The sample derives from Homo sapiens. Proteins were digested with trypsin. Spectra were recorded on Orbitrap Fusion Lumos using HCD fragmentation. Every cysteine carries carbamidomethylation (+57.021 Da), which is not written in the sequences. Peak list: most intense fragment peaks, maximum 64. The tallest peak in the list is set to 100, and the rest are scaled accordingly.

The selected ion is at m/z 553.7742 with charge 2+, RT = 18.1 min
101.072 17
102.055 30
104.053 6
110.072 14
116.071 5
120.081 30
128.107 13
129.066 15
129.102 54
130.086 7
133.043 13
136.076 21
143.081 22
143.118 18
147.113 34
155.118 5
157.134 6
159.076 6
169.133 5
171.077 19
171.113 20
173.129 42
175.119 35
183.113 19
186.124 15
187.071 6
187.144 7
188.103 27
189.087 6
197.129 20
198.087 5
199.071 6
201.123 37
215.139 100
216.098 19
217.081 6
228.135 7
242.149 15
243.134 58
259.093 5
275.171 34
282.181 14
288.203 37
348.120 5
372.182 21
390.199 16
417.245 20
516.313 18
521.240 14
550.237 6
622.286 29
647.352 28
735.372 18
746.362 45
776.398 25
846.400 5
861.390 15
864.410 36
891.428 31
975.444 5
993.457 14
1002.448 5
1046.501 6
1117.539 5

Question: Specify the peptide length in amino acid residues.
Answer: It contains 10 residues.

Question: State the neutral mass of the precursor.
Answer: 1105.534 Da; that is (m/z − 1.00728) times 2.

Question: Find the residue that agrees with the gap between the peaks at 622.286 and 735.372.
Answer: The gap is 113.086, which matches leucine or isoleucine (L/I), residue mass 113.084.

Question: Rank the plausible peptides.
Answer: LEELTMDGAK (very high)

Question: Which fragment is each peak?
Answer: immonium E (102.055); immonium M (104.053); y1-H2O (129.102); y1-NH3 (130.086); y1 (147.113); y2-NH3 (201.123); a2 (215.139); b2 (243.134); y3 (275.171); int(TMD) (348.120); y4 (390.199); y5 (521.240); y6 (622.286); y7 (735.372); y8-H2O (846.400); y8 (864.410); y9-H2O (975.444); y9 (993.457)

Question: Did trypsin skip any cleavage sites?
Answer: No.

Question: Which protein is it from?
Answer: Nucleolar protein 56 (NOP56, O00567), residues 231 to 240.

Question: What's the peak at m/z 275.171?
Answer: At m/z 275.171 the ion is y3, which denotes the last 3 residues (GAK), charge 1+.

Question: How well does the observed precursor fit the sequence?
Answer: m/z calculated: 553.7735. Resulting error: +1.2 ppm.